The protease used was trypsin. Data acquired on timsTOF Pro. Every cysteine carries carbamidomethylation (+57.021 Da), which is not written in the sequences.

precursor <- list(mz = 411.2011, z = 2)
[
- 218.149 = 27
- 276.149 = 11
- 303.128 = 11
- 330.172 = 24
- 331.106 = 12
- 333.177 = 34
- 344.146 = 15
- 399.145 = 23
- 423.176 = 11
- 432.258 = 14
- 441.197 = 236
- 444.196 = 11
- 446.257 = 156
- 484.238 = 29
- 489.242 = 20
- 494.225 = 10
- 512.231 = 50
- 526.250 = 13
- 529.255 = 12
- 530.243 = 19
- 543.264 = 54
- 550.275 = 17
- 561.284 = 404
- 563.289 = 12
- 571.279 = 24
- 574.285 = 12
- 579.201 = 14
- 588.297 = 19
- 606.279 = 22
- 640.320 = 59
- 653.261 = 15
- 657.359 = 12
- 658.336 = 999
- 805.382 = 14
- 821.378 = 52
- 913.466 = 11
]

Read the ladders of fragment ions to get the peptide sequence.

The precursor has m/z 411.2011 and charge 2+, which gives a neutral mass of 820.388 Da.

y ladder, read from the C-terminal end, beginning with water plus a proton (19.018):
y2 218.149: +199.131 = a gap that fits A + K (order open)
y3 333.177: +115.028 = D
y4 446.257: +113.080 = L/I
y5 561.284: +115.027 = D
y6 658.336: +97.052 = P
Beyond the last y ion, up to the whole peptide (MH+): 163.06 = Y

These singly charged ions give only part of the sequence: YPDLD(199.131 Da). Mass does not tell L from I, so L stands for either.

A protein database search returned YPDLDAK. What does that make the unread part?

The gap of 199.131 is AK, calculated 199.132.
Peptide mass: 820.397 Da (calculated).

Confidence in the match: confident, 99%
Peak identities: 218.149 = y2; 333.177 = y3; 446.257 = y4; 561.284 = y5; 658.336 = y6; 640.320 = y6-H2O; 344.146 = int DLD; 441.197 = int PDLD; 512.231 = int PDLDA